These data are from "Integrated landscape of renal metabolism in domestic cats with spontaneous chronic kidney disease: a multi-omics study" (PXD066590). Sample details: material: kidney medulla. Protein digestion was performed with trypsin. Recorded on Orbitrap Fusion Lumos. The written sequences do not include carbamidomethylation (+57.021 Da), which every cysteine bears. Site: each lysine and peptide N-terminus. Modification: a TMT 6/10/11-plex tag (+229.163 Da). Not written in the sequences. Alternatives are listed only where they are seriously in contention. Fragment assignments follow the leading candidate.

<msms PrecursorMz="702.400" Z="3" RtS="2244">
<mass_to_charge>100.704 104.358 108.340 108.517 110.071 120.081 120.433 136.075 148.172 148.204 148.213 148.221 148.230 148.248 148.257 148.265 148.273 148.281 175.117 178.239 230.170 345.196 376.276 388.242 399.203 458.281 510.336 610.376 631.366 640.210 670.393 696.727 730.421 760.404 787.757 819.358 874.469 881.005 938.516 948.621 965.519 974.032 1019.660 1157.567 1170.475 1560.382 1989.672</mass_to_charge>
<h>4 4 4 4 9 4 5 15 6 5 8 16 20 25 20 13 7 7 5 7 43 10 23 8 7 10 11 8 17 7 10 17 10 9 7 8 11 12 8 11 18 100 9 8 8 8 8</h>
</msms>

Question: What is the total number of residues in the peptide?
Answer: Number of residues: 12.

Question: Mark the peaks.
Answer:
- 376.276: y_1 +K
- 948.621: y_4 +SQK
- 1019.660: y_5 +A
- 510.336: y_5++
- 730.421: y_8++ +NYY
- 881.005: y_11++ +IST
- 345.196: b_1 +D
- 458.281: b_2 +I
- 760.404: b_5 +STN
- 1157.567: b_8 +YYA
- 696.727: precursor-NH3+++
- 136.075: Imm-Y
- 230.170: intact tag

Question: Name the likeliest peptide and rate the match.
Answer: DISTNYYASQKK (prob. 99%)

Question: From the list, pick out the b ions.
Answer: b1, b2, b5 and b8.

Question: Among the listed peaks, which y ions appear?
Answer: y1, y4, y5, y8 and y11.